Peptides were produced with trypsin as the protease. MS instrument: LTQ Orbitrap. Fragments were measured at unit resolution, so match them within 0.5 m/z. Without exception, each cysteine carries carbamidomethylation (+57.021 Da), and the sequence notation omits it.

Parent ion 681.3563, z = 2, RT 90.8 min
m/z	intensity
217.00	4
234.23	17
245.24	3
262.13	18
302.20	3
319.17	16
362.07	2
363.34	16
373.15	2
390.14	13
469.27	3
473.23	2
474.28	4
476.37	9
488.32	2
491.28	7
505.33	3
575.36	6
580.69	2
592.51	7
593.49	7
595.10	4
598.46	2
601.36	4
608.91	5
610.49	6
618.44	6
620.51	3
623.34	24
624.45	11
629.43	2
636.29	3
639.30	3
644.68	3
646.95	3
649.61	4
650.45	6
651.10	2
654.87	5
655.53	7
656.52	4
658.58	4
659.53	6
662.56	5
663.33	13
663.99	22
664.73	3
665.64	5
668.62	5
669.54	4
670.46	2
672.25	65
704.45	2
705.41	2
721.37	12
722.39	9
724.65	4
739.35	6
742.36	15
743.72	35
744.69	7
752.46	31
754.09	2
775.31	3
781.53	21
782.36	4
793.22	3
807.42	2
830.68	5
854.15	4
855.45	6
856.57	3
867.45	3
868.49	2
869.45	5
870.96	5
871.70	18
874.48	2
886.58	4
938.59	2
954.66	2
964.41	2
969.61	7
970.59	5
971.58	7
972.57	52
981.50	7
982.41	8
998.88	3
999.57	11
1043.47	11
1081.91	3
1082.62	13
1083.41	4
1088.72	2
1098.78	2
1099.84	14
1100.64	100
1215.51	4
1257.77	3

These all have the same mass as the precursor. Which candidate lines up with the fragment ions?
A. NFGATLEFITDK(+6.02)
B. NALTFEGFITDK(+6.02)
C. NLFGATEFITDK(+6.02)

It is A, NFGATLEFITDK(+6.02). Looking at matched b and y ions, we get 10 for A, 2 for B and 2 for C.

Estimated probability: 95%
Fragment ions:
a(2)	234.23
b(2)	262.13
b(3)-NH3	302.20
b(3)	319.17
b(4)-NH3	373.15
b(4)	390.14
b(5)-H2O	473.23
b(5)-NH3	474.28
b(5)	491.28
y(5)	629.43
precursor-H2O^2	672.25
a(7)	705.41
y(7)	871.70
y(8)	972.57
y(9)	1043.47
y(10)-H2O	1082.62
y(10)	1100.64